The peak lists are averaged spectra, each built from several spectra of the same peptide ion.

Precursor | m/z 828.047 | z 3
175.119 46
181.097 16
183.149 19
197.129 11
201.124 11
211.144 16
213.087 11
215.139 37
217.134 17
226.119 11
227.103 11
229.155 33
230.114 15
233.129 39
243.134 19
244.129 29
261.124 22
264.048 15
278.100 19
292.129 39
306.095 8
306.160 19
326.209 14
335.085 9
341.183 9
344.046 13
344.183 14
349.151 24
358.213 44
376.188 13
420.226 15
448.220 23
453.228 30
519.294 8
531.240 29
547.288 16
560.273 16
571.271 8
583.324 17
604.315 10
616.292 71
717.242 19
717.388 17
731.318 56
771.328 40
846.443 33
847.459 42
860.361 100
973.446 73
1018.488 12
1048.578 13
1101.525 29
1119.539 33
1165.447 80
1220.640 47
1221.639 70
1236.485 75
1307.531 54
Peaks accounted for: 175.119 -> y(1), 306.160 -> y(2), 453.228 -> y(3), 616.292 -> y(4), 731.318 -> y(5), 860.361 -> y(6), 973.446 -> y(7), 292.129 -> b(2), 349.151 -> b(3), 448.220 -> b(4), 547.288 -> b(5), 604.315 -> b(6), 717.388 -> b(7), 846.443 -> b(8), 1018.488 -> b(10), 1119.539 -> b(11), 1101.525 -> b(11)-H2O, 420.226 -> a(4), 519.294 -> a(5)
Top candidate: YQGVVGLEGDTLAAC[+31.9898]LEDYFMR (99%)
Modified residues: dioxidation on C15 | Formula: C108H164N26O37S2 | Calculated mass: 2481.1192 Da | Share of listed intensity explained: 40% | Taxon: Escherichia coli | Residues whose order the peaks leave open: Y1-Q2, G9-D10, L12-C15

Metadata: Derived from Escherichia coli. Dissociation method: HCD.